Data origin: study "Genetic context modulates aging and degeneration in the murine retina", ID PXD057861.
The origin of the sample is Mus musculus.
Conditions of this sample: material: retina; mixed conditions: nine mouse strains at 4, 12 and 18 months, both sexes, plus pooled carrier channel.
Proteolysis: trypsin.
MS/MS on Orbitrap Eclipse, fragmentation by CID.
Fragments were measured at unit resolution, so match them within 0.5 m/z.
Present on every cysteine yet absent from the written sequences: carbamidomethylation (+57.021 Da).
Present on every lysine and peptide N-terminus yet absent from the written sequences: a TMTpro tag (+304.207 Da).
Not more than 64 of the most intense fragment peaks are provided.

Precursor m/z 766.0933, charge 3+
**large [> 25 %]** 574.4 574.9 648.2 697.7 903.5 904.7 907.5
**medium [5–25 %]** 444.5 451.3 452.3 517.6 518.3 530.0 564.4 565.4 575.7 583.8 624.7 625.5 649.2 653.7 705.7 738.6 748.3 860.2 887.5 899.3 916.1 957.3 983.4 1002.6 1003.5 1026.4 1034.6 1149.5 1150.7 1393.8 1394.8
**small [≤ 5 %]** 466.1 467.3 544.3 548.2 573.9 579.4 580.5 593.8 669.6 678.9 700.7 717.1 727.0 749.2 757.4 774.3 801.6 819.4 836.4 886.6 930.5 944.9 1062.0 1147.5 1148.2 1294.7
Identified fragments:
- b5^2, 444.5
- y8^2, 452.3
- b7^2, 574.4
- y5, 579.4
- b8^2, 648.2
- b9^2, 697.7
- y12^2, 705.7
- b4-17, 757.4
- b4, 774.3
- b5, 887.5
- y8, 903.5
- y8 M+1, 904.7
- b13-18^2, 907.5
- b13^2, 916.1
- y9, 1002.6
- y9 M+1, 1003.5
- b15^2, 1026.4
- b6, 1034.6
- b7, 1147.5
- y10, 1149.5
- y10 M+1, 1150.7
- b8, 1294.7
- b9, 1393.8
Peptide: PEENIFLFVPNLIGYAR (prob. 99%)
PTMs: only the fixed ones | Calculated mass: 2295.2588 Da | Precursor error: -0.3 ppm | Explained intensity: 66% | Bond coverage: 9 of 16 | Protein match: CDP-diacylglycerol--inositol 3-phosphatidyltransferase (Cdipt, Q8VDP6) | Species: Mus musculus | Neutral mass: 2295.258 Da | Residues whose order the peaks leave open: P1-N4, P10-L12, G14-Y15, A16-R17